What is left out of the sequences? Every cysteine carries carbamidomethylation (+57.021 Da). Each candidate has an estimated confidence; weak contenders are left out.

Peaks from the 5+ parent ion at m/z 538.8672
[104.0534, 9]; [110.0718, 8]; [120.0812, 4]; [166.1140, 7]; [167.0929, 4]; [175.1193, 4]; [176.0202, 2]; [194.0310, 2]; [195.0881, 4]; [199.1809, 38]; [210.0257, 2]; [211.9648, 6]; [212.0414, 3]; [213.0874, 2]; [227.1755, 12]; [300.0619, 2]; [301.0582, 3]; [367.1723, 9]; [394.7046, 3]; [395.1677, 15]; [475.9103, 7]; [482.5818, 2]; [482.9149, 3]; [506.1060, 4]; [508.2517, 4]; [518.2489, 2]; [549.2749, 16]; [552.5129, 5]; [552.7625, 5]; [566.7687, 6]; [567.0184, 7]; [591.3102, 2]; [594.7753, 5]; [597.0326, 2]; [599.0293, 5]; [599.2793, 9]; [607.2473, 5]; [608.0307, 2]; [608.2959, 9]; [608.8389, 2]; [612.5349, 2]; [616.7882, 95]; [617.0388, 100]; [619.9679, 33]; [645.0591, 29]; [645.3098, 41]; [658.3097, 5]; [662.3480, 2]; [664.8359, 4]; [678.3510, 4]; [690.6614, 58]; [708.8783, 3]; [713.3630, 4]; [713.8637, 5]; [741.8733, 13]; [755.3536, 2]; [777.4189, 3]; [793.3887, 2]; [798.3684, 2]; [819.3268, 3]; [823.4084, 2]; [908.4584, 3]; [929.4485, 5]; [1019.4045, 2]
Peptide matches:
* LLAEGHPDPDAELQRMEQEAERR (almost certain)
Modified residues: none | Chemical formula: C111H180N36O40S | Calculated monoisotopic mass: 2689.2878 Da | Precursor mass error: +4.4 ppm | Intensity explained: 34% | Bond coverage: 11 of 22 | Protein: RNA-binding protein 25 (RBM25, P49756) | Taxon: Homo sapiens | Observed mass: 2689.300 Da | Stretches of unproven order: G5-H6, P9-D10, A11-E12, L13-E17, Q18-E21
Peak labels:
- 175.1193: y1
- 166.1140: y2²⁺
- 394.7046: y6²⁺
- 482.5818: y11³⁺
- 823.4084: y13²⁺
- 549.2749: y13³⁺
- 929.4485: y15²⁺
- 619.9679: y15³⁺
- 658.3097: y16³⁺
- 690.6614: y17³⁺
- 755.3536: y19³⁺
- 798.3684: y20³⁺
- 227.1755: b2
- 199.1809: a2
- 395.1677: internal AEGH
- 104.0534: M immonium
- 110.0718: H immonium
- 482.9149: y11³⁺+i

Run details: Species sampled: Homo sapiens. Conditions of this sample: strain: U2OS; material: cells; method: Q Exactive HF; fraction: F4. Enzymatic digestion was performed using trypsin. Fragmentation: HCD.